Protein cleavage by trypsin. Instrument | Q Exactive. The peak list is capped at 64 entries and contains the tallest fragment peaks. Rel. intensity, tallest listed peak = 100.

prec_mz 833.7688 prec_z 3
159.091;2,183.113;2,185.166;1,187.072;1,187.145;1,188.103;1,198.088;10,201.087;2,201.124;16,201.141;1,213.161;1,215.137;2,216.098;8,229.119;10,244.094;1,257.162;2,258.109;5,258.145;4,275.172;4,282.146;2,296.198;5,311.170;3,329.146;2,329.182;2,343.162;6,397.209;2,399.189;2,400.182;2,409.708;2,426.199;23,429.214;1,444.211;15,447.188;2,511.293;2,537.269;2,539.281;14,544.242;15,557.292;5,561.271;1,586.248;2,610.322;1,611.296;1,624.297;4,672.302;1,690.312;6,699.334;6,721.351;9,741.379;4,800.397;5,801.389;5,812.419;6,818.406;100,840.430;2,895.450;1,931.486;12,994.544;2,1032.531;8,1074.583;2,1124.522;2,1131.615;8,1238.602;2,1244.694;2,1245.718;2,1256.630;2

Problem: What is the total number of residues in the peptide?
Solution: 24 residues in total.

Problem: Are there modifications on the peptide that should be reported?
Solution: No.

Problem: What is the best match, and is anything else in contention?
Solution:
* DINTIAGEAAEGLLVTLPPSFDQK (prob. 0.99)

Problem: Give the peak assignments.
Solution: 185.166 -> int LV-CO, 187.072 -> int GE, 187.145 -> int TI-CO, 188.103 -> int NT-CO, 198.088 -> int NT-H2O, 201.087 -> int EA, 201.124 -> a2, 213.161 -> int LV, 215.137 -> int TI, 216.098 -> int NT, 229.119 -> b2, 244.094 -> int DQ, 257.162 -> y2-H2O, 258.109 -> int AGE, 258.145 -> y2-NH3, 275.172 -> y2, 282.146 -> int PPS, 311.170 -> int INT-H2O, 329.146 -> int AGEA, 329.182 -> int INT, 343.162 -> b3, 409.708 -> y7²⁺, 426.199 -> b4-H2O, 429.214 -> int PPSF, 444.211 -> b4, 447.188 -> int PSFD, 537.269 -> y4, 539.281 -> b5-H2O, 544.242 -> int PPSFD, 557.292 -> b5, 610.322 -> b6-H2O, 611.296 -> b6-NH3, 624.297 -> y5, 672.302 -> int PPSFDQ, 721.351 -> y6, 800.397 -> y7-H2O, 801.389 -> y7-NH3, 818.406 -> y7, 931.486 -> y8, 1032.531 -> y9, 1124.522 -> b12-H2O, 1131.615 -> y10, 1238.602 -> b13-NH3, 1244.694 -> y11

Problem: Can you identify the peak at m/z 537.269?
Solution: m/z: 537.269 | Ion: y4 | Description: the last 4 residues (FDQK), charge 1+

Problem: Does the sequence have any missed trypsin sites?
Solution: No, none.